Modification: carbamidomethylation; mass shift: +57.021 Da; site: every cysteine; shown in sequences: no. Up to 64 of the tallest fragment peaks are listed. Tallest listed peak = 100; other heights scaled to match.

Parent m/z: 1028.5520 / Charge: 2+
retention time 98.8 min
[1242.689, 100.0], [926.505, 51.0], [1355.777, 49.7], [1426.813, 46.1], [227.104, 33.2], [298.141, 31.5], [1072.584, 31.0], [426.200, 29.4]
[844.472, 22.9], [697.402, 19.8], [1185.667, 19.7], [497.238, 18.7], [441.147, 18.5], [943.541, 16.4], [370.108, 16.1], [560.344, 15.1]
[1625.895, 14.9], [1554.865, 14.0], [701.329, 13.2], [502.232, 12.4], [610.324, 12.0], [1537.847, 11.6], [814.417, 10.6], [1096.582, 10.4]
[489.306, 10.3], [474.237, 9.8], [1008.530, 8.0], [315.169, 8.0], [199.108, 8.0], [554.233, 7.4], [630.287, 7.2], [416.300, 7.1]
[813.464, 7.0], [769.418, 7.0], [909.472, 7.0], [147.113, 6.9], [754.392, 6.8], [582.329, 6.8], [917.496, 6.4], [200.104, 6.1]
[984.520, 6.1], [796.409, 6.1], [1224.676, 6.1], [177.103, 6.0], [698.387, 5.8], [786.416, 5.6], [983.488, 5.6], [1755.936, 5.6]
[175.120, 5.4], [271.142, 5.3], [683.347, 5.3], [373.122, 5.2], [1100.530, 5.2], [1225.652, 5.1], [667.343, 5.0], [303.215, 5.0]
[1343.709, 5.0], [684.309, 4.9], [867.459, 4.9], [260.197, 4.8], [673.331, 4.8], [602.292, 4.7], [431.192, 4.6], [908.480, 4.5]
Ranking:
#1 GFPEAQALGLEVFHAGTALK 99%
Formula: C95H146N24O27; Monoisotopic mass: 2055.0789 Da; Explained intensity: 80%; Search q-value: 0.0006; Neutral mass: 2055.089 Da; Specificity: one end was not made by the enzyme; Order not fixed by the main ion series: G1-F2, P3-E4, G16-A18
Fragment annotation:
[1242.689, 100.0] y12, [926.505, 51.0] y18²⁺, [1355.777, 49.7] y13, [1426.813, 46.1] y14, [227.104, 33.2] internal PE, [298.141, 31.5] internal PEA, [1072.584, 31.0] y10, [426.200, 29.4] internal PEAQ
[844.472, 22.9] y8, [697.402, 19.8] y7, [1185.667, 19.7] y11, [497.238, 18.7] internal PEAQA, [441.147, 18.5] unassigned, [943.541, 16.4] y9, [370.108, 16.1] unassigned, [560.344, 15.1] y6
[1625.895, 14.9] y16, [1554.865, 14.0] y15, [701.329, 13.2] b7, [502.232, 12.4] b5, [610.324, 12.0] internal PEAQAL, [1537.847, 11.6] y15-NH3, [814.417, 10.6] b8, [1096.582, 10.4] unassigned
[489.306, 10.3] y5, [474.237, 9.8] a5, [1008.530, 8.0] unassigned, [315.169, 8.0] unassigned, [199.108, 8.0] internal PE-CO, [554.233, 7.4] unassigned, [630.287, 7.2] b6, [416.300, 7.1] unassigned
[813.464, 7.0] y16²⁺, [769.418, 7.0] unassigned, [909.472, 7.0] unassigned, [147.113, 6.9] y1, [754.392, 6.8] unassigned, [582.329, 6.8] unassigned, [917.496, 6.4] y18-H2O²⁺, [200.104, 6.1] internal AQ
[984.520, 6.1] b10, [796.409, 6.1] b8-H2O, [1224.676, 6.1] y12-H2O, [177.103, 6.0] a2, [698.387, 5.8] unassigned, [786.416, 5.6] a8, [983.488, 5.6] unassigned, [1755.936, 5.6] unassigned
[175.120, 5.4] unassigned, [271.142, 5.3] internal AQA, [683.347, 5.3] unassigned, [373.122, 5.2] unassigned, [1100.530, 5.2] unassigned, [1225.652, 5.1] unassigned, [667.343, 5.0] unassigned, [303.215, 5.0] unassigned
[1343.709, 5.0] unassigned, [684.309, 4.9] b7-NH3, [867.459, 4.9] unassigned, [260.197, 4.8] y2, [673.331, 4.8] a7, [602.292, 4.7] a6, [431.192, 4.6] b4, [908.480, 4.5] unassigned

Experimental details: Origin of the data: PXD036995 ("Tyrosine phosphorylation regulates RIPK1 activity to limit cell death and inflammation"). The material is from Homo sapiens. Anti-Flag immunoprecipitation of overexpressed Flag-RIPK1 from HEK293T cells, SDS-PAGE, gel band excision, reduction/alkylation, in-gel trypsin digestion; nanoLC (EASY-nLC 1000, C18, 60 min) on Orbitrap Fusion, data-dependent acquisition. Sample details: strain: HEK293T; material: cells; genotype: overexpression of Flag-tagged human RIPK1; treatment: anti-Flag pull-down of Flag-RIPK1; extract: anti-Flag immunoprecipitate, in-gel tryptic digest. The proteins were cleaved with trypsin. Setup: Orbitrap Fusion, HCD.